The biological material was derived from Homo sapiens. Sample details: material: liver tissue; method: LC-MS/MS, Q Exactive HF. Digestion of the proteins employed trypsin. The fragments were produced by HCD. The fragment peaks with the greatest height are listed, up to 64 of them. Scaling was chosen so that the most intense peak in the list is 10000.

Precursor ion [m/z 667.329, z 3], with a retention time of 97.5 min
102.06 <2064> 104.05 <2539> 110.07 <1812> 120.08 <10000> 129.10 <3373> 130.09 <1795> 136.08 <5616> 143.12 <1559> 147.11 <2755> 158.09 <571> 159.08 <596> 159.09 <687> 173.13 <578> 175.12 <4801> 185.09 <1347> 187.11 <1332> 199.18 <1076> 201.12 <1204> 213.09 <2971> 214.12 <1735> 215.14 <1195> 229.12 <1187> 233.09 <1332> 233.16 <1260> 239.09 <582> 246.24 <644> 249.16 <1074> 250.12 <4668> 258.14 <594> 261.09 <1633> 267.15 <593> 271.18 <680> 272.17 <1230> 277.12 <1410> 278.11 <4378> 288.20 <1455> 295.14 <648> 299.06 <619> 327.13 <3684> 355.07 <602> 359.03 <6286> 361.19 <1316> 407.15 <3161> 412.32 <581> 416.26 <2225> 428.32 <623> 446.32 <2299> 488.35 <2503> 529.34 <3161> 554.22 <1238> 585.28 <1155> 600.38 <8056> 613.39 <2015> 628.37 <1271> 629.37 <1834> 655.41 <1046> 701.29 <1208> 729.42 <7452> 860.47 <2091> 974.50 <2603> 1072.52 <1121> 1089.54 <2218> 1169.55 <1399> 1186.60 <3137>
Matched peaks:
175.12,y_1 +R
288.20,y_2 +I
416.26,y_3 +Q
529.34,y_4 +L
600.38,y_5 +A
729.42,y_6 +E
860.47,y_7 +M
974.50,y_8 +N
1089.54,y_9 +D
1186.60,y_10 +P
278.11,b_2 +NY
407.15,b_3 +E
554.22,b_4 +F
701.29,b_5 +F
158.09,y_1-NH3
271.18,y_2-NH3
1072.52,y_9-NH3
1169.55,y_10-NH3
585.28,y_10-NH3++
261.09,b_2-NH3
250.12,a_2
185.09,int. PD-CO
213.09,int. PD
267.15,int. FF-CO
277.12,int. EF
295.14,int. FF
327.13,int. PDN
102.06,E immonium
104.05,M immonium
120.08,F immonium
136.08,Y immonium
Sequence: NYEFFLPDNMEALQIR
Reliability: 90%
Mods: none | Chemical formula: C91H134N22O27S | Share of listed intensity explained: 65% | Bond coverage: 14 of 15 | Organism: Homo sapiens